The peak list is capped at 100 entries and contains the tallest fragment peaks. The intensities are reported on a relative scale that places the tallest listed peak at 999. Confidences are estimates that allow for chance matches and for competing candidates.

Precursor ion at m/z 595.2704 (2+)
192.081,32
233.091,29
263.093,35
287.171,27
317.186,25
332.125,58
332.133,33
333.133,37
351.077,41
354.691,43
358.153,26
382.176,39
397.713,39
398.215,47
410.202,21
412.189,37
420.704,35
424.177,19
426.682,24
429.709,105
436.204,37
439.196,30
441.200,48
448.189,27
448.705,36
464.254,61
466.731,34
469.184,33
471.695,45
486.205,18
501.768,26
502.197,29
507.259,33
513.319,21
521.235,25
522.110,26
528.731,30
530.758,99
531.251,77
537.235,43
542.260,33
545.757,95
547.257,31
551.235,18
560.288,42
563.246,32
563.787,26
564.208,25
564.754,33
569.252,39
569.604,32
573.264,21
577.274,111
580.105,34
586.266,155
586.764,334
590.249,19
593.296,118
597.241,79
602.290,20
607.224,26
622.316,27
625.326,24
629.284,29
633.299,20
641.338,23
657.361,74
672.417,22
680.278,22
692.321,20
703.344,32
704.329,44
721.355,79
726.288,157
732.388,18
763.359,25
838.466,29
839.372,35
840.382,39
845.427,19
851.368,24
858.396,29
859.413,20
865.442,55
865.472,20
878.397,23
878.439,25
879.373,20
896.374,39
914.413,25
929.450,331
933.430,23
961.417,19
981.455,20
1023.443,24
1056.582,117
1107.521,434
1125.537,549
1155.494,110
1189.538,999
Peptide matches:
#1 EMAHQELGM[Oxidation]K (0.99)
Modified residues: oxidation on M9
Mass error: -0.4 ppm
Share of listed intensity explained: 46%
Cleavages seen: 8 of 9
Protein: Translation initiation factor IF-3 (infC, P0A3L0)
Protein positions: 136-145
Observed mass: 1188.526 Da
Order not shown by the fragments: M9-K10
Explained peaks:
a2: 233.091
y3-CH4SO: 287.171
b3: 332.125
y7-CH4SO²⁺: 397.713
y7-H2O²⁺: 420.704
y7²⁺: 429.709
b8²⁺: 448.705
y4: 464.254
b4: 469.184
y9²⁺: 530.758
a5: 569.252
p-H2O²⁺: 586.266
p-NH3²⁺: 586.764
y5: 593.296
b5: 597.241
y6-CH4SO: 657.361
y6-H2O: 703.344
y6-NH3: 704.329
y6: 721.355
b6: 726.288
b7: 839.372
b8-NH3: 879.373
y8: 929.450
p: 1189.538

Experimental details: Organism of origin: Brucella abortus. Cells lysed with DDM buffer and sonicated; avidin blocking; MpcA-StrepTag affinity purification on MagStrep XT beads; FASP tryptic digestion; LC-MS/MS on a timsTOF Pro. The sample: material: cell lysate; extract: Strep-tag affinity pull-down of MpcA (MagStrep XT beads). For digestion, trypsin was used. Which instrument? timsTOF Pro.